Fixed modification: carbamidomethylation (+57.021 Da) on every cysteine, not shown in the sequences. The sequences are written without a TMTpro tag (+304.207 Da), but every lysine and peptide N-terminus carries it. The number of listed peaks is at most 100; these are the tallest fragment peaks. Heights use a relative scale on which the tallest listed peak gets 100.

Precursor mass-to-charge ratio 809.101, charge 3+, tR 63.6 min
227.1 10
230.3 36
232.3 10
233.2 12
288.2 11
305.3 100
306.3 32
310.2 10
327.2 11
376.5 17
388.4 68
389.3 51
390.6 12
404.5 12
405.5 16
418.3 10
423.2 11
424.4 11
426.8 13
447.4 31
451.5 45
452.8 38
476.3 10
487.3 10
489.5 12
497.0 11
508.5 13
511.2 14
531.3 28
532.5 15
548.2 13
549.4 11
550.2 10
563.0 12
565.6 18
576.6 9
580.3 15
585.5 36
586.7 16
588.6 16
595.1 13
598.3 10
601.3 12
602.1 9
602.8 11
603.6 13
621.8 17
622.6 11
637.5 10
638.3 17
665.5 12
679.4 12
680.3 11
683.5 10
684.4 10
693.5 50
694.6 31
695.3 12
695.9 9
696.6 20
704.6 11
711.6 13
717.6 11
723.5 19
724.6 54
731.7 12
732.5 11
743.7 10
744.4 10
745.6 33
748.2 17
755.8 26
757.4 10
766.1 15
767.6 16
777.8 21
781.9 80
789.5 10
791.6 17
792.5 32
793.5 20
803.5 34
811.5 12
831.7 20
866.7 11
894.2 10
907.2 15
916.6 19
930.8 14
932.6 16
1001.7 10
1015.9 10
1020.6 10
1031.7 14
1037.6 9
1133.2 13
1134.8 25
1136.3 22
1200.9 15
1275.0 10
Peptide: FIGAVNNMDQTVM[+15.9949]VPSLLR (prob. 99%)
Mods: oxidation on M13
Elemental formula: C100[13C]7H178N26[15N]2O31S2
Calculated monoisotopic mass: 2424.2830 Da
Share of listed intensity explained: 17%
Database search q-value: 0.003
Species: Mus musculus
Stretches of unproven order: F1-I2, G3-A4, D9-Q10, M13-V14, P15-L17, L18-R19
Ions assigned:
mz,ion
288.2,y2
565.6,b2
585.5,y5
586.7,y5 13C
638.3,y11 2+
693.5,b4
792.5,b5
793.5,b5 13C
803.5,precursor-H2O 3+
831.7,y7
930.8,y8
1020.6,b7
1031.7,y9
1134.8,b8-NH3

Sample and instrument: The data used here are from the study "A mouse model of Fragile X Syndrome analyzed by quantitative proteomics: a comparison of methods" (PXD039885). Sample: Mus musculus. Sample details: material: cerebellum; tmt mix: wild type and Fmr1 knockout. The enzyme used for digestion was trypsin. Precursors were fragmented using HCD; instrument: Orbitrap Eclipse. Fragment m/z values are accurate only to about 0.5.